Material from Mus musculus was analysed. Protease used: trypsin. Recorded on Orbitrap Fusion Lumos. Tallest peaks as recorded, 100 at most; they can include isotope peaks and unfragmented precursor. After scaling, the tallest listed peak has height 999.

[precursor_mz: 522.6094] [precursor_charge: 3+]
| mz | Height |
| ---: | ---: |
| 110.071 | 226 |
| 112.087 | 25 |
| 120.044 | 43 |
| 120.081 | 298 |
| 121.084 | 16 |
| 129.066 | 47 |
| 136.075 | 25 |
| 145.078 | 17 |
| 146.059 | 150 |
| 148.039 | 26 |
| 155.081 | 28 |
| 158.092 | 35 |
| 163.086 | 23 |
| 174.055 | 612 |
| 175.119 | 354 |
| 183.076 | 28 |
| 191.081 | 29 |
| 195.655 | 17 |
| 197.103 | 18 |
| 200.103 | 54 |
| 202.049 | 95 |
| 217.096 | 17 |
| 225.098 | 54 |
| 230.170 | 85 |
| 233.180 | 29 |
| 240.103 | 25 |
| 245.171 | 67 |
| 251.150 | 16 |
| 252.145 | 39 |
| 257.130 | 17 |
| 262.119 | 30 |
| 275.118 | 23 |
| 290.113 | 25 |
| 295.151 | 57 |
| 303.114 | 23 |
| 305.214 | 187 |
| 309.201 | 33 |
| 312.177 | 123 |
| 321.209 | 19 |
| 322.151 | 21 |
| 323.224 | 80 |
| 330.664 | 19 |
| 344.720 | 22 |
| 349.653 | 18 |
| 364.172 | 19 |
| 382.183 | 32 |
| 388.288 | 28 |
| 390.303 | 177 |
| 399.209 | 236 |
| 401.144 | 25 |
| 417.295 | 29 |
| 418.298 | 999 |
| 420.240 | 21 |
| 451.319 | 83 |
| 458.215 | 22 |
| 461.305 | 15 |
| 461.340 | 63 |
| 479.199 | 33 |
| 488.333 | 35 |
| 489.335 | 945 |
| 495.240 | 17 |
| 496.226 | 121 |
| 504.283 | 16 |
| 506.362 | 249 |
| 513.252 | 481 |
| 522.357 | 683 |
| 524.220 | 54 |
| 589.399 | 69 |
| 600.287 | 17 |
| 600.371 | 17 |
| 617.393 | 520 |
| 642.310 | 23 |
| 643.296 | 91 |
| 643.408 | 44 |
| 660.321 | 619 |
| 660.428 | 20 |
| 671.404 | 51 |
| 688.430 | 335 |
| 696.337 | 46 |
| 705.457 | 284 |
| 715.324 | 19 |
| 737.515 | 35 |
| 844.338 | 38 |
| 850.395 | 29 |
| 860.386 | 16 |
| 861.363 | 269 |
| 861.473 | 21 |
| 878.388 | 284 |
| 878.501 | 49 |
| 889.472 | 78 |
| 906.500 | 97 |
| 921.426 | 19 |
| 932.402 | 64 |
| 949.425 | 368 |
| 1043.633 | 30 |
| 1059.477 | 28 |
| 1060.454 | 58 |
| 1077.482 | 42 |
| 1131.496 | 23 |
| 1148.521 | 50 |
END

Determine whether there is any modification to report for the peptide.
Yes, specifically a TMTpro tag on the N-terminus and dioxidation on W5.

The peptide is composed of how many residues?
It contains 10 residues.

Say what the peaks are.
175.119 [y1] | 312.177 [y2] | 399.209 [y3] | 513.252 [y4] | 257.130 [y4²⁺] | 660.321 [y5] | 330.664 [y5²⁺] | 878.388 [y6] | 949.425 [y7] | 1077.482 [y8] | 1148.521 [y9] | 418.298 [b1] | 489.335 [b2] | 617.393 [b3] | 688.430 [b4] | 906.500 [b5] | 158.092 [y1-NH3] | 295.151 [y2-NH3] | 382.183 [y3-NH3] | 495.240 [y4-H2O] | 496.226 [y4-NH3] | 642.310 [y5-H2O] | 643.296 [y5-NH3] | 322.151 [y5-NH3²⁺] | 860.386 [y6-H2O] | 861.363 [y6-NH3] | 932.402 [y7-NH3] | 1059.477 [y8-H2O] | 1060.454 [y8-NH3] | 1131.496 [y9-NH3] | 600.371 [b3-NH3] | 671.404 [b4-NH3] | 889.472 [b5-NH3] | 390.303 [a1] | 461.340 [a2] | 589.399 [a3] | 878.501 [a5] | 197.103 [int SH-CO] | 200.103 [int AQ] | 225.098 [int SH] | 262.119 [int FN] | 290.113 [int AW(diox)] | 110.071 [immonium H] | 112.087 [immonium R-NH3] | 120.081 [immonium F] | 305.214 [intact tag] | 121.084 [immonium F isotope]

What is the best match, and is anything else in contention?
(tmtpro)-LAQAW(diox)FNSHR, 90%

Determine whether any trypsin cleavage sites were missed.
Count: 0.

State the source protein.
PAT complex subunit CCDC47 (Ccdc47, Q9D024), residues 163 to 172.

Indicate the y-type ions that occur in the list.
y1, y2, y3, y4, y5, y6, y7, y8 and y9.